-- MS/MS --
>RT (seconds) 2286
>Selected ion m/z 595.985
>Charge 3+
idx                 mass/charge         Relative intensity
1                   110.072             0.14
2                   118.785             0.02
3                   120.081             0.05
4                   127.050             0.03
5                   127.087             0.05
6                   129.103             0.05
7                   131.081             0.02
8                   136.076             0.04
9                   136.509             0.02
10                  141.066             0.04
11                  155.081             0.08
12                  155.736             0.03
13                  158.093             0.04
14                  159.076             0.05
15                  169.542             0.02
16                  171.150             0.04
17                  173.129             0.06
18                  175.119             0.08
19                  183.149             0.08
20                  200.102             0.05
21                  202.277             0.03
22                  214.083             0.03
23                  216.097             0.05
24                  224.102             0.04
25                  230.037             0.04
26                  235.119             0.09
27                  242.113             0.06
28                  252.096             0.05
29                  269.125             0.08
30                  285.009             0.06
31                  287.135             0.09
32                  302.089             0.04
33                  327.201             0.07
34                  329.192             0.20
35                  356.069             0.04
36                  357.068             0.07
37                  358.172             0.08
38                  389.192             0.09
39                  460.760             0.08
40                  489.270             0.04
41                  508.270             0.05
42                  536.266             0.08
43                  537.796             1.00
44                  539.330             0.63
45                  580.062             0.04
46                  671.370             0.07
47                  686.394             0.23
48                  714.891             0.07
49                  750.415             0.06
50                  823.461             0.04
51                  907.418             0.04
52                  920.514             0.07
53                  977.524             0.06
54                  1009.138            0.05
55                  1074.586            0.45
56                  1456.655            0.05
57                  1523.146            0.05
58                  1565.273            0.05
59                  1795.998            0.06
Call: ASQASGPLPGPHFPLPGR (confidence 0.99)
Share of listed intensity explained: 78%
Taxon: Homo sapiens
Order not fixed by the main ion series: A1-S2, G6-L8, P14-L15, P16-G17
Fragment annotation: {"110.072": "immonium H", "120.081": "immonium F", "127.087": "GP-CO internal", "131.081": "a2", "141.066": "b2-H2O", "155.081": "GP internal", "158.093": "y1-NH3", "159.076": "b2", "175.119": "y1", "200.102": "QA internal", "216.097": "SQ internal", "224.102": "SGP-H2O internal", "235.119": "PH internal", "242.113": "SGP internal", "269.125": "b3-H2O", "287.135": "b3", "329.192": "y3", "358.172": "b4", "389.192": "PGPH internal", "460.760": "y8++", "489.270": "y9++", "536.266": "PGPHF internal", "537.796": "y10++", "539.330": "y5", "671.370": "y13++", "686.394": "y6", "714.891": "y14++", "750.415": "y15++", "823.461": "y7", "920.514": "y8", "977.524": "y9", "1074.586": "y10"}

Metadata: The biological material was derived from Homo sapiens. Fragmentation was carried out by HCD.